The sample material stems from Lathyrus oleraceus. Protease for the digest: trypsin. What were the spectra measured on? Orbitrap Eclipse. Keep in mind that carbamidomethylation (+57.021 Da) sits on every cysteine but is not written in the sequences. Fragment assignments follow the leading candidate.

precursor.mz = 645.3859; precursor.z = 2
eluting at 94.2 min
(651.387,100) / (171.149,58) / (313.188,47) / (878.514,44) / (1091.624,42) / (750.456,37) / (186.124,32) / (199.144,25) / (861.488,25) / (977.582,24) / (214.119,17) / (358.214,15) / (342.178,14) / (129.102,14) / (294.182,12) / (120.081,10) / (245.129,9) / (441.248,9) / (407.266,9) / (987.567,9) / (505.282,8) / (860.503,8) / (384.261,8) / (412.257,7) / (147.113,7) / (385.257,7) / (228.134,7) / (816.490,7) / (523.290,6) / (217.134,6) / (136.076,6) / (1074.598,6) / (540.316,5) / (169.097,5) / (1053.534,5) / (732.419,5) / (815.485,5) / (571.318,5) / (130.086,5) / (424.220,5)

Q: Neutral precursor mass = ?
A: By the relation M = (m/z − 1.00728) × 2, M is 1288.757 Da.

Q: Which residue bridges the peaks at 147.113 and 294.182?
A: The observed gap, 147.069, agrees with the residue mass of phenylalanine (F), 147.068.

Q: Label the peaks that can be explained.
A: y1 at 147.11 | y2 at 294.18 | y3 at 407.27 | y5 at 651.39 | y6 at 750.46 | y7 at 878.51 | y8 at 977.58 | y9 at 1091.62 | b2 at 199.14 | b3 at 313.19 | b4 at 412.26 | b5 at 540.32 | y1-H2O at 129.10 | y1-NH3 at 130.09 | y7-NH3 at 861.49 | y9-NH3 at 1074.60 | b5-NH3 at 523.29 | a2 at 171.15 | a4 at 384.26 | int(VN-CO) at 186.12 | int(VN) at 214.12 | int(PF-CO) at 217.13 | int(VQ) at 228.13 | int(PF) at 245.13 | int(NVQ) at 342.18 | int(PFL) at 358.21 | int(VNVQ) at 441.25 | int(PFLF) at 505.28 | Imm-F at 120.08

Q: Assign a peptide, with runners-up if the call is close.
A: VVNVQVPFLFK (confidence 99%)

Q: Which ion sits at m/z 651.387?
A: The signal at m/z 651.387 is annotated y5: the last 5 residues (PFLFK), charge 1+.

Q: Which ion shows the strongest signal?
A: That's y5 at m/z 651.387, in other words the last 5 residues (PFLFK), charge 1+.

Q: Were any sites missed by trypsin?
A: No missed cleavages.